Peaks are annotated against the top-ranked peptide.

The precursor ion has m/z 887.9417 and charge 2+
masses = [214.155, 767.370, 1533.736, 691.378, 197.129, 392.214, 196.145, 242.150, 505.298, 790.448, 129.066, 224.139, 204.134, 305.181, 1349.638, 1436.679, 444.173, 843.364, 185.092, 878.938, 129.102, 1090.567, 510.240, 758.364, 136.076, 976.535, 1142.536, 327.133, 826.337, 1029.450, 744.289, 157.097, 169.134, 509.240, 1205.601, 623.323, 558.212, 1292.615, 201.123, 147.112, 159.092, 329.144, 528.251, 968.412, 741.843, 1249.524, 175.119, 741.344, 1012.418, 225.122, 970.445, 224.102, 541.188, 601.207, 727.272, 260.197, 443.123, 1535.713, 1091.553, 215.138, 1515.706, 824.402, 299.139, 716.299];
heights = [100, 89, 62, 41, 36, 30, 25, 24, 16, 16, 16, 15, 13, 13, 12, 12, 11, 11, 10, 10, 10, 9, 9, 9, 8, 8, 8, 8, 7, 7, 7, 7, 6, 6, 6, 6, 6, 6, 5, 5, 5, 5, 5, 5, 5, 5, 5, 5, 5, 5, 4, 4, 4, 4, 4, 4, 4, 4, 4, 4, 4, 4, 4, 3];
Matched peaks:
ion	m/z
y1 +K	147.11
y2 +G	204.13
y3 +T	305.18
y4 +S	392.21
y5 +L	505.30
y6 +W	691.38
y7 +V	790.45
y8 +W	976.54
y9 +N	1090.57
y10 +D	1205.60
y11 +S	1292.62
y12 +G	1349.64
y13 +S	1436.68
y14 +P	1533.74
y14^2+	767.37
b2 +QI	242.15
y1-H2O	129.10
y14-H2O^2+	758.36
b2-H2O	224.14
b2-NH3	225.12
b9-NH3	968.41
a2	214.16
p-H2O^2+	878.94
int. PS-CO	157.10
int. PS	185.09
int. LS	201.12
int. PSGS	329.14
int. PSGSD	444.17
int. PSGSDN	558.21
imm(W)	159.09
What it could be:
- QIPSGSDNWVWLSTGK - firm, 99%
PTMs: none | Theoretical neutral mass: 1773.8686 Da | Error: +0.1 ppm | Matched intensity: 70% | Taxon: Psylliodes chrysocephalus | Order not shown by the fragments: Q1-I2

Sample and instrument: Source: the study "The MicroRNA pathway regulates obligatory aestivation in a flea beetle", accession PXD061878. The sample originates from Psylliodes chrysocephalus. The sample: material: whole body, adult females (pool of 4). The sample was digested using trypsin. The measurements used Q Exactive as the mass spectrometer and HCD for fragmentation.